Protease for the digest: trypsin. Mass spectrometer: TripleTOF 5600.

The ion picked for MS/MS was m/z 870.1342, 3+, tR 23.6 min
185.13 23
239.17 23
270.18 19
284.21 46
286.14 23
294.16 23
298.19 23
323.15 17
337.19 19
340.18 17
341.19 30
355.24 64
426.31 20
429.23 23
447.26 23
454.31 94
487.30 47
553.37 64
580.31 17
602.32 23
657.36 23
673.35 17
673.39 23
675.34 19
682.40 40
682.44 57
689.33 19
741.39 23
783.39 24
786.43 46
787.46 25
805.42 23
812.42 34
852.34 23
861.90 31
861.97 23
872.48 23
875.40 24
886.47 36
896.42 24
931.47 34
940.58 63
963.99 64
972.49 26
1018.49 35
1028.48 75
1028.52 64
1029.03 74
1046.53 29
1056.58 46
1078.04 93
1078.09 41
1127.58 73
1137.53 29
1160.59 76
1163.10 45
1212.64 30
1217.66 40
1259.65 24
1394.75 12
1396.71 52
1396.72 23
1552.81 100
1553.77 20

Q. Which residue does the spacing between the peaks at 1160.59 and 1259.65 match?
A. Between the peaks lies a gap of 99.06, matching valine (V), for which the residue mass is 99.07.

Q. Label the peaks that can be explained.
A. 487.30 y4, 602.32 y5, 673.35 y6, 337.19 y6++, 786.43 y7, 972.49 y9, 1160.59 y11, 1259.65 y12, 1396.72 y13, 1552.81 y15, 812.42 y16++, 861.97 y17++, 963.99 y19++, 1028.52 y20++, 1078.04 y21++, 1127.58 y22++, 1163.10 y23++, 185.13 b2, 284.21 b3, 355.24 b4, 454.31 b5, 553.37 b6, 682.40 b7, 886.47 b9, 1056.58 b11, 1212.64 b13, 1217.66 b25++, 426.31 a5, 270.18 int. VAV, 286.14 int. VEG, 294.16 int. GVH, 1029.03 y20++ iso1

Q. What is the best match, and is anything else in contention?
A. ALVAVVEGM[+15.9949]VAGVHVTSADIADQLAR (90%)

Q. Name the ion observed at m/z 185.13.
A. The identity of the m/z 185.13 peak is b2: the first 2 residues (AL), charge 1+.